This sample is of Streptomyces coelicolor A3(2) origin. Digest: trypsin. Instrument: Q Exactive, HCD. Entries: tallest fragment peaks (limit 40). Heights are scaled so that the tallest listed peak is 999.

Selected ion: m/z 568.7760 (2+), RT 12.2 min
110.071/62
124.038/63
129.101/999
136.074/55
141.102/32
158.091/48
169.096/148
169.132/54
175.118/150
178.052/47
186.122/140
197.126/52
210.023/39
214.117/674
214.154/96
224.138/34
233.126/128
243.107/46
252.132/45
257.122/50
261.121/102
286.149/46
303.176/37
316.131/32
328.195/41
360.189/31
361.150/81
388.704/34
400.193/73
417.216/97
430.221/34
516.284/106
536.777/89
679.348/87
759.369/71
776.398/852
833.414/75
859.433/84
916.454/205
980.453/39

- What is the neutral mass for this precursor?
  A neutral mass of 1135.537 Da follows from (m/z − 1.00728) × 2.

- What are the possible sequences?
  [Carbamidomethyl]-VGM[Oxidation]PYVNQR
Estimated probability: 0.85
Competing matches: nothing close

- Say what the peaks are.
  175.118 [y1]; 303.176 [y2]; 417.216 [y3]; 516.284 [y4]; 679.348 [y5]; 776.398 [y6]; 388.704 [y6^2]; 980.453 [y8]; 214.117 [b2]; 361.150 [b3]; 158.091 [y1-17]; 286.149 [y2-17]; 400.193 [y3-17]; 759.369 [y6-17]; 859.433 [y7-64]; 916.454 [y8-64]; 129.101 [a1]; 186.122 [a2]; 536.777 [precursor-64^2]; 233.126 [internal-PY-28]; 243.107 [internal-NQ]; 261.121 [internal-PY]; 360.189 [internal-PYV]; 136.074 [imm. Y]

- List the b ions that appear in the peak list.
  b2 and b3.

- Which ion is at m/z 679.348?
  m/z 679.348 corresponds to y5, i.e. the last 5 residues (YVNQR), charge 1+.